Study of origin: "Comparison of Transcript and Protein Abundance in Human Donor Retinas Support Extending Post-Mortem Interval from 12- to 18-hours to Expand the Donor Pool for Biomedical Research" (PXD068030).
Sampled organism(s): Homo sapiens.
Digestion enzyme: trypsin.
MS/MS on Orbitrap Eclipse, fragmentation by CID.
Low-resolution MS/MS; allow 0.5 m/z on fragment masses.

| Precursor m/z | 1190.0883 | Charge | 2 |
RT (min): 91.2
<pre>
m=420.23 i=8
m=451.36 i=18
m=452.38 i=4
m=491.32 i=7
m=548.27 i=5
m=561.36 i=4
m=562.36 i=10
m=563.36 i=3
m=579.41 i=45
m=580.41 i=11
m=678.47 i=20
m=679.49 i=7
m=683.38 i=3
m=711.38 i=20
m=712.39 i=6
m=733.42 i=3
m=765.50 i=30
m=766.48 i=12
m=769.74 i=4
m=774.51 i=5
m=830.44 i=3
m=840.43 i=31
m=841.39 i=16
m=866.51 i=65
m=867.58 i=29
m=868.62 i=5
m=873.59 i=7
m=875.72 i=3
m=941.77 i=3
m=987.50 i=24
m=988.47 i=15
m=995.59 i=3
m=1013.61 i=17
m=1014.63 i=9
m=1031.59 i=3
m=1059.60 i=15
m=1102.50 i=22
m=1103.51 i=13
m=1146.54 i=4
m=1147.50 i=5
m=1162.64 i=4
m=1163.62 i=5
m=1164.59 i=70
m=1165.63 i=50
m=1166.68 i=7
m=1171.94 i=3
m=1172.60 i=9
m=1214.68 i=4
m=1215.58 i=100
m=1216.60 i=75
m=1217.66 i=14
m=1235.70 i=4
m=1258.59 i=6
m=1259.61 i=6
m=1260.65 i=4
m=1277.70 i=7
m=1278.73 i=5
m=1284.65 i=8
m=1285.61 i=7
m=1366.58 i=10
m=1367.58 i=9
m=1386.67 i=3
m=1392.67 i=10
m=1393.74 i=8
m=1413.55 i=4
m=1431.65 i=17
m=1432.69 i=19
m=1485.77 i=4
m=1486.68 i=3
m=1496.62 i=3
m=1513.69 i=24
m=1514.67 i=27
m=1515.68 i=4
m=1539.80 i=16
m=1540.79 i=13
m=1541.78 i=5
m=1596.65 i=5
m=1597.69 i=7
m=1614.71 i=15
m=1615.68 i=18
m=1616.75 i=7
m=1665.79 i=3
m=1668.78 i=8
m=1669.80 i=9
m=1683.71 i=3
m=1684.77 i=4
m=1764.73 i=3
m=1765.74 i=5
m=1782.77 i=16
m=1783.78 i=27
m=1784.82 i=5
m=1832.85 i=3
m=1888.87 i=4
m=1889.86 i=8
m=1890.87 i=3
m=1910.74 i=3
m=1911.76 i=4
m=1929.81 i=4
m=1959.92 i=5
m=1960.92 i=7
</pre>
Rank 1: (tmtpro)-DAGYEFDIC(triox)FTSVQK(tmtpro)
How sure: probable
Competing matches: nothing close
Mods: a TMTpro tag on the N-terminus, trioxidation on C9 and a TMTpro tag on K15
Molecular formula: C93[13C]14H161N19[15N]4O35S
Calculated mass: 2378.1597 Da
Explained intensity: 78%
Cleavages seen: 14 of 14
Protein: Phosphoglycerate mutase 1 (PGAM1, P18669)
Organism: Homo sapiens
Measured neutral mass: 2378.162 Da
Order not fixed by the main ion series: none
Assignments:
b8 1215.58
b8 M+1 1216.60
y7 1164.59
y5 866.51
y7 M+1 1165.63
y2 579.41
b5 840.43
y4 765.50
y5 M+1 867.58
b10 M+1 1514.67
b10 1513.69
b6 987.50
b7 1102.50
b4 711.38
y3 678.47
y1 451.36
b11 M+1 1615.68
y6 1013.61
y10 1539.80
b5 M+1 841.39
b13-H2O 1782.77
b11 1614.71
b6 M+1 988.47
y10 M+1 1540.79
b7 M+1 1103.51
y4 M+1 766.48
y2 M+1 580.41
y9 1392.67
y2-NH3 562.36
b9 1366.58
y11 M+1 1669.80
y6 M+1 1014.63
b9 M+1 1367.58
y9 M+1 1393.74
y11 1668.78
b1 420.23
y3 M+1 679.49
y14 M+1 1960.92
b2 491.32
y8 1277.70
b4 M+1 712.39
b11-H2O 1596.65
y14 1959.92
y7-NH3 1147.50
y8 M+1 1278.73
b3 548.27
y2-H2O 561.36
y7-H2O 1146.54
y1 M+1 452.38
y13 1888.87
b14-NH3 1911.76
a4 683.38
y6-H2O 995.59
b12-H2O 1683.71
y2-NH3 M+1 563.36